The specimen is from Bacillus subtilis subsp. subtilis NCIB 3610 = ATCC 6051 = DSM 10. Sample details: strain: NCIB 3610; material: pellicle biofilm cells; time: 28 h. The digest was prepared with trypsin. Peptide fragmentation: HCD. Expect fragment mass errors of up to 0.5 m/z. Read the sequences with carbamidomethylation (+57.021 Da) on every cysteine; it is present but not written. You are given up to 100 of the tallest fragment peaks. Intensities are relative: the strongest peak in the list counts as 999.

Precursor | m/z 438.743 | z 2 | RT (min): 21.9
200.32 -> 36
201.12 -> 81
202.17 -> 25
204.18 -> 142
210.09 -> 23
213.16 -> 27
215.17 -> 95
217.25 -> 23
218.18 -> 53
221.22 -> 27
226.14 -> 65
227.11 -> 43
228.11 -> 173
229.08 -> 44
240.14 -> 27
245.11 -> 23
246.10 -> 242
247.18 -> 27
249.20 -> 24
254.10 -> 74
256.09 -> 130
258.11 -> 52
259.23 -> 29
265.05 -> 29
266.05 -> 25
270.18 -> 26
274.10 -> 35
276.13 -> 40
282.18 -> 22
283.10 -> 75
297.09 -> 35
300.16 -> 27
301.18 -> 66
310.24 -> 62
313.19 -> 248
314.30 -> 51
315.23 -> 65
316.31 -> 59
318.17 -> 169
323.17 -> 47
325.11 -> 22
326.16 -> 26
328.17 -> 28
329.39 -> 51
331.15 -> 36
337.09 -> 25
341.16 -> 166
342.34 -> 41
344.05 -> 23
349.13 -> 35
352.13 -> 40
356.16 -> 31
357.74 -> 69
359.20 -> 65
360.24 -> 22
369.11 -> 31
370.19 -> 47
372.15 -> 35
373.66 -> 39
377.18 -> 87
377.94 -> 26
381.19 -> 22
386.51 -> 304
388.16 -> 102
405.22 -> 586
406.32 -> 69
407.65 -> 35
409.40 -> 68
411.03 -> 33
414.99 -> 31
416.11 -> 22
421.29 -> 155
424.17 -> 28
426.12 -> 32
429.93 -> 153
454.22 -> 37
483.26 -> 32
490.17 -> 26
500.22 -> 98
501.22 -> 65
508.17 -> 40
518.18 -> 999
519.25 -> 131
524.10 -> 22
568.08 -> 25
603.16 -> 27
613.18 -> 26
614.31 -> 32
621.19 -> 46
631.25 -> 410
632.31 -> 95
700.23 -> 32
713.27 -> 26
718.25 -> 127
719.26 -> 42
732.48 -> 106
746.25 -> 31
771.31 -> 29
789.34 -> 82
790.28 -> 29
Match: SGTLLSNGK
Chance of being right: 0.99
Mods: none | Intensity explained: 54% | Bond coverage: 7 of 8 | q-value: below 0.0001 | Source protein: Uncharacterized sugar kinase YdjE (ydjE, O34768) | Observed mass: 875.471 Da
Matched peaks:
y5	518.18
y4	405.22
y6	631.25
y8-18^2	386.51
b3	246.10
b3-18	228.11
y3	318.17
b4-18	341.16
prec-18^2	429.93
y2	204.18
y5 M+1	519.25
y7	732.48
y4-17	388.16
y5-18	500.22
y6 M+1	632.31
y8	789.34
y4 M+1	406.32
b4	359.20
b5-18	454.22
y8 M+1	790.28
b4 M+1	360.24